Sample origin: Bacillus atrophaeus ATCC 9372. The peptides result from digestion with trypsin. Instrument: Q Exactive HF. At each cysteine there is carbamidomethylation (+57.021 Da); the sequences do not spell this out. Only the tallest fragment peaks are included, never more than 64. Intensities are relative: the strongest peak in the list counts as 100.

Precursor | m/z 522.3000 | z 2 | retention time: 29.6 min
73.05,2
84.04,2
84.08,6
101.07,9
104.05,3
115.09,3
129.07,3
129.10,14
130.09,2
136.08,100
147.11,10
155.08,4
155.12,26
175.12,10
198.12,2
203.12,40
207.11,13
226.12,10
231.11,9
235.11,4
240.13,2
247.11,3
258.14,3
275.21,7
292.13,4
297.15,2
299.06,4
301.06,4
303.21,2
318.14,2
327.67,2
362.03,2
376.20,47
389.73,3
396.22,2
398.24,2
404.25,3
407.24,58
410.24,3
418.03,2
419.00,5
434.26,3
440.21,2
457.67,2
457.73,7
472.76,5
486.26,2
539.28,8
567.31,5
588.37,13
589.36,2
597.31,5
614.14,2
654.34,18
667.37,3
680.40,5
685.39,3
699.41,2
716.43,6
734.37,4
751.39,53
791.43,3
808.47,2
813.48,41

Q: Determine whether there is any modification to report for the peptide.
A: No, none to report.

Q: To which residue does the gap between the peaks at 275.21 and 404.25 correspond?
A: The match is glutamate (E): gap 129.04, residue mass 129.04.

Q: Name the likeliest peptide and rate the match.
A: VMPQALEKK
Probability: 99%

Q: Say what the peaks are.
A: 147.11 = y1 +K | 275.21 = y2 +K | 404.25 = y3 +E | 588.37 = y5 +AL | 716.43 = y6 +Q | 813.48 = y7 +P | 407.24 = y7^2 | 472.76 = y8^2 +M | 231.11 = b2 +VM | 129.10 = y1-H2O | 130.09 = y1-NH3 | 699.41 = y6-NH3 | 398.24 = y7-H2O^2 | 203.12 = a2 | 297.15 = internal PQA | 410.24 = internal PQAL | 539.28 = internal PQALE | 667.37 = internal PQALEK | 84.04 = immonium E-H2O | 84.08 = immonium K-NH3 | 101.07 = immonium Q | 104.05 = immonium M
Further peaks fit a co-eluting peptide: GAYPGYMKR (2+, m/z 521.76): 129.07 = b2 | 175.12 = y1 | 292.13 = b3 | 303.21 = y2 | 597.31 = y4 | 654.34 = y5 | 751.39 = y6